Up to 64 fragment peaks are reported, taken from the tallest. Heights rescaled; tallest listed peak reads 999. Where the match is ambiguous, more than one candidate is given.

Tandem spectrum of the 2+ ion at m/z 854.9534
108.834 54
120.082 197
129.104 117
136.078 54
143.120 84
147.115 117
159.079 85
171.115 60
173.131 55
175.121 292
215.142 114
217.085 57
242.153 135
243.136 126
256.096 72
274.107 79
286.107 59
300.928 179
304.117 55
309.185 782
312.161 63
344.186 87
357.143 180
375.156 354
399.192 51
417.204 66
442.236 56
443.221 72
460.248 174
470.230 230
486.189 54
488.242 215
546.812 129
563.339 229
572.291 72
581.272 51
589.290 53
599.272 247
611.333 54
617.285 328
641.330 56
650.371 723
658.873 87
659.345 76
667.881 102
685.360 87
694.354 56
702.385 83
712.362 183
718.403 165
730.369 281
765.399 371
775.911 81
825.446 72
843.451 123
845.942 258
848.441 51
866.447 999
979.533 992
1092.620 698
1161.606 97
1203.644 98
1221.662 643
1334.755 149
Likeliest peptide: ASDTLELLTDSPYKR [0.99]
Molecular formula: C74H121N19O27 | Mass error: +14.2 ppm | Cleavages seen: 11 of 14 | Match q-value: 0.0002 | Protein match: Histidine phosphatase family protein (RAK27_09675, A0AAW9K9I2) | Protein's organism: Carnobacterium maltaromaticum
Matched peaks: immonium Y 136.078, b2 159.079, y1 175.121, int(TL) 215.142, int(DT) 217.085, int(LE) 243.136, b3-H2O 256.096, b3 274.107, int(SDT-H2O) 286.107, int(SDT) 304.117, int(TLE) 344.186, b4-H2O 357.143, b4 375.156, int(SDTL) 417.204, a5 460.248, b5-H2O 470.230, b5 488.242, y9^2+ 546.812, y4 563.339, a6 589.290, b6-H2O 599.272, y10^2+ 611.333, b6 617.285, y5 650.371, y11-H2O^2+ 658.873, y11^2+ 667.881, b7-H2O 712.362, y12^2+ 718.403, b7 730.369, y6 765.399, y13^2+ 775.911, b8-H2O 825.446, b8 843.451, precursor-H2O^2+ 845.942, y7-H2O 848.441, y7 866.447, y8 979.533, y9 1092.620, y10-H2O 1203.644, y10 1221.662, y11 1334.755

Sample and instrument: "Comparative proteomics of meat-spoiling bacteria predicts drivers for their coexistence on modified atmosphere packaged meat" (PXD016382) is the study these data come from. The sample: material: bacterial cells; medium: meat simulation medium; time: exponential growth phase. Protease: trypsin. The fragmentation method was HCD, and the measurements were made on Q Exactive HF-X.